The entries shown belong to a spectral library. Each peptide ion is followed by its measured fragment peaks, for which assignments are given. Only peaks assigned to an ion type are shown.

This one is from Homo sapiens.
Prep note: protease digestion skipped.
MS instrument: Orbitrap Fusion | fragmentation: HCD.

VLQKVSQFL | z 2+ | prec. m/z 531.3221
84.045 / 10.0 immonium Q-NH3, 84.081 / 19.2 immonium K-NH3, 86.097 / 100.0 immonium L/I, 101.071 / 12.6 immonium Q, 120.081 / 49.9 immonium F, 132.103 / 21.4 y1+, 185.166 / 29.9 a2+, 213.161 / 17.3 b2+, 216.099 / 4.2 int SQ, 242.152 / 5.6 int LQ,
279.173 / 10.6 y2+, 341.221 / 5.1 b3+, 356.232 / 4.0 int QKV, 425.249 / 3.5 y7++, 465.776 / 6.9 b8++, 469.316 / 3.1 b4+, 481.792 / 3.3 y8++, 522.814 / 4.2 precursor-NH3++, 568.387 / 6.1 b5+, 638.394 / 2.7 b6-NH3+,
655.417 / 2.5 b6+, 721.430 / 9.0 y6+, 783.478 / 16.3 b7+, 831.478 / 4.6 y7-H2O+, 832.466 / 7.2 y7-NH3+, 849.490 / 25.4 y7+, 930.547 / 6.1 b8+, 962.571 / 2.7 y8+
Confidence: very high, 99%